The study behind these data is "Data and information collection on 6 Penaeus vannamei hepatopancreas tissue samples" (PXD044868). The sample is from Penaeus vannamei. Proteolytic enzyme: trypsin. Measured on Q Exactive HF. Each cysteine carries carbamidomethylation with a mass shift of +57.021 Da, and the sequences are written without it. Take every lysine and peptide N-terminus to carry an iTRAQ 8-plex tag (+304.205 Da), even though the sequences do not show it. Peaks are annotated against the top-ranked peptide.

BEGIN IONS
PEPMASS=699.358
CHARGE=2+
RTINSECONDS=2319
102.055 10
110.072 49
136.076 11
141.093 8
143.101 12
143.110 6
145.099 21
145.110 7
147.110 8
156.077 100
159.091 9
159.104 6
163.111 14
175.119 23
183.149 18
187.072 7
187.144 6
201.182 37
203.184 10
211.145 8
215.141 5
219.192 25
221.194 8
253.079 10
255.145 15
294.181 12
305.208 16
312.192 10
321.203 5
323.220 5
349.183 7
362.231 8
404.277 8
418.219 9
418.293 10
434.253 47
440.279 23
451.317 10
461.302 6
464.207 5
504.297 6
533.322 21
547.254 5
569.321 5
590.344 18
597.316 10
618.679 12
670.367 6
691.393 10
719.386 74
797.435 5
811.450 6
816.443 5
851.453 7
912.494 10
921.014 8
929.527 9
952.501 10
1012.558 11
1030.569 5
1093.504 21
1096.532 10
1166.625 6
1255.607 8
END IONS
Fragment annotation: 175.119 -> y1 +R; 418.219 -> y3 +GW; 547.254 -> y4 +E; 362.231 -> b1 +G; 461.302 -> b2 +V; 851.453 -> b5 +FNE; 102.055 -> E immonium; 159.091 -> W immonium
Likeliest peptide: GVFNEEGWR 0.90
Molecular formula: C56[13C]7H92N17[15N]O18 | Calculated monoisotopic mass: 1396.7042 Da | Explained intensity: 9% | Protein: Nicotinamide phosphoribosyltransferase (C7M84_004836, A0A3R7Q4G5) | Position in protein: 121-129 | Species: Penaeus vannamei | Residues whose order the peaks leave open: F3-E5, G7-W8